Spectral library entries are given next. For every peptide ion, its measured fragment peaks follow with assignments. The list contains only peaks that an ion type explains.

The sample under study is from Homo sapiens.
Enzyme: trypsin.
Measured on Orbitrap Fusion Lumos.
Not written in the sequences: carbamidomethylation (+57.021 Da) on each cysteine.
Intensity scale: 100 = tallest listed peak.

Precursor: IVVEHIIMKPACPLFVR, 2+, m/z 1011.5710
175.118;8 (y1)
185.164;9 (a2)
213.159;12 (b2)
223.154;6 (internal HI-CO)
251.149;9 (internal HI)
267.107;11 (internal EH)
312.227;6 (b3)
364.235;4 (internal HII)
366.176;9 (internal VEH)
380.192;8 (internal EHI)
441.272;6 (b4)
479.258;10 (internal VEHI)
550.335;24 (a5)
578.330;55 (b5)
631.390;9 (y5)
663.422;10 (a6)
691.413;54 (b6)
804.496;24 (b7)
905.495;6 (y15++)
906.002;9 (y15++ isotope)
935.535;12 (b8)
959.512;100 (y8)
1063.630;9 (b9)
1087.605;36 (y9)
1218.644;60 (y10)
1331.728;84 (y11)
1444.810;29 (y12)
1583.874;6 (b14-H2O)
Assignment confidence: 99%

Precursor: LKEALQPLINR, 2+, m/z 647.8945
175.118;21 (y1)
242.185;25 (b2)
289.160;6 (y2)
353.218;11 (b3-H2O)
371.229;21 (b3)
442.268;8 (b4)
555.352;7 (b5)
591.356;23 (y10++)
612.383;78 (y5)
683.410;9 (b6)
723.411;10 (y6-NH3)
740.440;43 (y6)
853.523;43 (y7)
924.564;48 (y8)
1035.589;8 (y9-H2O)
1053.604;100 (y9)
Assignment confidence: 99%

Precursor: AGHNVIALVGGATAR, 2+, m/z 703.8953
158.092;4 (y1-NH3)
175.118;24 (y1)
195.087;7 (internal GH)
246.155;6 (y2)
248.113;17 (b3-H2O)
252.109;14 (internal HN)
266.124;43 (b3)
309.130;6 (internal GHN)
351.176;7 (internal HNV)
352.171;9 (a4)
380.168;47 (b4)
451.241;23 (a5)
475.263;7 (y5)
479.236;52 (b5)
532.284;33 (y6)
575.301;6 (b6-NH3)
592.321;17 (b6)
631.353;28 (y7)
639.865;13 (y13++)
663.350;7 (b7)
744.435;32 (y8)
776.443;9 (b8)
815.474;76 (y9)
928.556;100 (y10)
1027.628;40 (y11)
1141.661;56 (y12)
Assignment confidence: 99%

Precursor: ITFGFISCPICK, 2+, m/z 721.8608
129.102;11 (y1-H2O)
147.112;12 (y1)
173.129;13 (internal IS-CO)
187.143;37 (a2)
197.129;16 (b2-H2O)
201.124;15 (internal IS)
205.097;12 (internal FG)
211.143;12 (internal PI)
215.139;24 (b2)
221.127;29 (internal TF-CO)
249.124;14 (internal TF)
307.144;39 (y2)
352.165;23 (internal FGF)
517.279;85 (y4)
677.305;24 (y5)
764.341;100 (y6)
877.424;57 (y7)
1024.491;30 (y8)
1081.511;60 (y9)
1228.588;35 (y10)
1329.640;16 (y11)
Assignment confidence: 99%